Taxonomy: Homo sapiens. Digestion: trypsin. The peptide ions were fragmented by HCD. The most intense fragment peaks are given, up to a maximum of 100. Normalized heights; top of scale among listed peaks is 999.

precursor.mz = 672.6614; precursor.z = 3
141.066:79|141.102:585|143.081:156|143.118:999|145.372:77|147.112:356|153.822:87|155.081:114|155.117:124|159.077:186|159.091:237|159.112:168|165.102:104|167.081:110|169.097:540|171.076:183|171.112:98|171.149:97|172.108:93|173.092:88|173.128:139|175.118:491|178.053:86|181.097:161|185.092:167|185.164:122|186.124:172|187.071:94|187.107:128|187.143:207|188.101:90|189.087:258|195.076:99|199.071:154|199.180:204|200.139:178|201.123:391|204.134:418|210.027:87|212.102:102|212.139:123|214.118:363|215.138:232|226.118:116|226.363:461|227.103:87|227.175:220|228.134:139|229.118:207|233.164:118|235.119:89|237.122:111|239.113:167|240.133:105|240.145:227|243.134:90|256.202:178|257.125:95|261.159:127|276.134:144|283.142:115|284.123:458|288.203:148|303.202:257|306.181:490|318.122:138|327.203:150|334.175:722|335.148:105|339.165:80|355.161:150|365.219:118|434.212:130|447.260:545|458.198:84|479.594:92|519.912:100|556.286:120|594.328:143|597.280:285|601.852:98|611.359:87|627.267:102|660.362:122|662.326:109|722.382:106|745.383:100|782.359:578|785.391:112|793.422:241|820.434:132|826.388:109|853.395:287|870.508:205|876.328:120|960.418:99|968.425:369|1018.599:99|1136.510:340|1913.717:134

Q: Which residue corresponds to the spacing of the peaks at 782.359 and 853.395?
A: A residue mass of 71.037, that of alanine (A), matches the observed gap of 71.036.

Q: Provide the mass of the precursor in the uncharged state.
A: 2014.962 Da, from (m/z − 1.00728) × 3.

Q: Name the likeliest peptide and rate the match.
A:
- [Carbamidomethyl]-LYIFQASPADAGQYVC[Carbamidomethyl]R (prob. 90%)

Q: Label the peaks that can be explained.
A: 143.118 = a1, 171.112 = b1, 175.118 = y1, 257.125 = int(AGQ), 284.123 = int(PAD), 306.181 = a2, 318.122 = y2-NH3, 334.175 = b2, 335.148 = y2, 355.161 = int(PADA), 447.260 = b3, 594.328 = b4, 597.280 = y4, 722.382 = b5, 782.359 = y6, 793.422 = b6, 853.395 = y7, 968.425 = y8, 1136.510 = y10

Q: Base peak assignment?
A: The ion a1 gives the peak at m/z 143.118; it corresponds to the first residue (L), charge 1+, minus CO.

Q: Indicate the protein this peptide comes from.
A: Basement membrane-specific heparan sulfate proteoglycan core protein (HSPG2, P98160), residues 2296 to 2312.

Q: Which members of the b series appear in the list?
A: b1, b2, b3, b4, b5 and b6.

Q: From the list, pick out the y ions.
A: y1, y2, y4, y6, y7, y8 and y10.